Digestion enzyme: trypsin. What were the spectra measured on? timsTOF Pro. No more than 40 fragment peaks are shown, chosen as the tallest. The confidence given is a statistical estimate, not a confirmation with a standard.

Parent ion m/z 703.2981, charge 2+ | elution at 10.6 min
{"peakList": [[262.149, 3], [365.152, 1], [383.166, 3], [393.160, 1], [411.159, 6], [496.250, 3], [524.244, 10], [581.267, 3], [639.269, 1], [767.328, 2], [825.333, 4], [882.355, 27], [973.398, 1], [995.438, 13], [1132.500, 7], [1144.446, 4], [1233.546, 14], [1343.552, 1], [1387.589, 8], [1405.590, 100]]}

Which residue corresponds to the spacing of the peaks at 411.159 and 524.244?
It works out to 113.085, which fits leucine or isoleucine (L/I) (residue mass 113.084).

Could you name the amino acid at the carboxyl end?
R, that is, arginine.

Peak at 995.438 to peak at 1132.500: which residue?
For a gap of 137.062, the match is histidine (H), with residue mass 137.059.

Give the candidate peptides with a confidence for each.
GDTHLGGEDFDSR [0.99]

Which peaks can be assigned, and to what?
- 262.149: y2 +SR
- 639.269: y5 +DFD
- 825.333: y7 +GE
- 995.438: y9 +LG
- 1132.500: y10 +H
- 1233.546: y11 +T
- 411.159: b4
- 524.244: b5 +L
- 581.267: b6 +G
- 767.328: b8 +GE
- 882.355: b9 +D
- 1144.446: b11 +FD
- 383.166: a4
- 496.250: a5
- 1405.590: prec

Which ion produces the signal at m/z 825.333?
It is y7 at m/z 825.333: the last 7 residues (GEDFDSR), charge 1+.